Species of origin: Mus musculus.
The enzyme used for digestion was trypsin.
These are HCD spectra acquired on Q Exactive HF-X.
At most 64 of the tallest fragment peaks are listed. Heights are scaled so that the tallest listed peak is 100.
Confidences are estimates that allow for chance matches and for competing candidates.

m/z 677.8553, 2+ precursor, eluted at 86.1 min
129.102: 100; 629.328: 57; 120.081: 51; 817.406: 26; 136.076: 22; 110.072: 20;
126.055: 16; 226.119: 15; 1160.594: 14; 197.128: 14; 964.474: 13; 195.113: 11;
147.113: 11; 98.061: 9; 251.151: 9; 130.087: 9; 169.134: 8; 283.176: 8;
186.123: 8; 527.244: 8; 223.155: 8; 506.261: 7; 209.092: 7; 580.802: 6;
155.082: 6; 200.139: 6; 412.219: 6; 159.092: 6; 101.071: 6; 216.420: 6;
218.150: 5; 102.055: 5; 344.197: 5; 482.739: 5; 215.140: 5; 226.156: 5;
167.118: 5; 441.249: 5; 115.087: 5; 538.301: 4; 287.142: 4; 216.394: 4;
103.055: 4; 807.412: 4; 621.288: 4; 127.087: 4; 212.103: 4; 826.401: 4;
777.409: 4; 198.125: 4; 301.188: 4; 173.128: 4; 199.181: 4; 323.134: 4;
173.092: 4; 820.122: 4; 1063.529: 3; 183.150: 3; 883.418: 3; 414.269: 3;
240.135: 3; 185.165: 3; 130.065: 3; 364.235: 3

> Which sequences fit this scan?
1. PPPVFPVDNSSAK - near certain

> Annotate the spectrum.
imm F = 120.081; y1-H2O = 129.102; y1-NH3 = 130.087; y1 = 147.113; a2 = 167.118; b2 = 195.113; y2-H2O = 200.139; y2 = 218.150; int. PVF = 344.197; int. PPVF = 441.249; y9++ = 482.739; y5 = 506.261; b5 = 538.301; y11++ = 580.802; y6 = 621.288; y12++ = 629.328; y8 = 817.406; y9 = 964.474; y11 = 1160.594

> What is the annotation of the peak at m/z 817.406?
Assignment for m/z 817.406: y8, i.e. the last 8 residues (PVDNSSAK), charge 1+.